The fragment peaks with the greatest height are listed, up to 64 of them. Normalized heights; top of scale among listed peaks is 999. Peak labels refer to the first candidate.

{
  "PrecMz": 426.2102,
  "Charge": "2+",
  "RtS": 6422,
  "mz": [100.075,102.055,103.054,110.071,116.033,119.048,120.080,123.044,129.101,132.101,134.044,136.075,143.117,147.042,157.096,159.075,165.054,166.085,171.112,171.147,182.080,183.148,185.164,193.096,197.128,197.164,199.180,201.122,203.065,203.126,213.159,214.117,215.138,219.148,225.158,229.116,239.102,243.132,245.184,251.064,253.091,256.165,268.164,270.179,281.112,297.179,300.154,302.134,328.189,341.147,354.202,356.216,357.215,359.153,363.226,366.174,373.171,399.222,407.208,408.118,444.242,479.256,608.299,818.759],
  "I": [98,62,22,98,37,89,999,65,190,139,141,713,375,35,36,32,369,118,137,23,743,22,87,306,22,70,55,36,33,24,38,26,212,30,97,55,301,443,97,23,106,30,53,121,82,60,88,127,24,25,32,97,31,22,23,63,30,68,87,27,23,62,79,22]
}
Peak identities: 116.033 (y1-18); 120.080 (F immonium); 134.044 (y1); 143.117 (a2); 171.112 (b2); 281.112 (y2); 302.134 (int. SDV); 373.171 (b4)
Top hit: GISDVVFD
Conf.: uncertain

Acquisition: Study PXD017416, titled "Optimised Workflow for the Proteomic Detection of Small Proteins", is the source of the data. Sample origin: Bacillus subtilis subsp. subtilis str. 168. Sample conditions: strain: 168 trp+; material: cells (intracellular proteins); extract: Lys-C digest; method: Q Exactive, HCD. Fragmentation mode: HCD.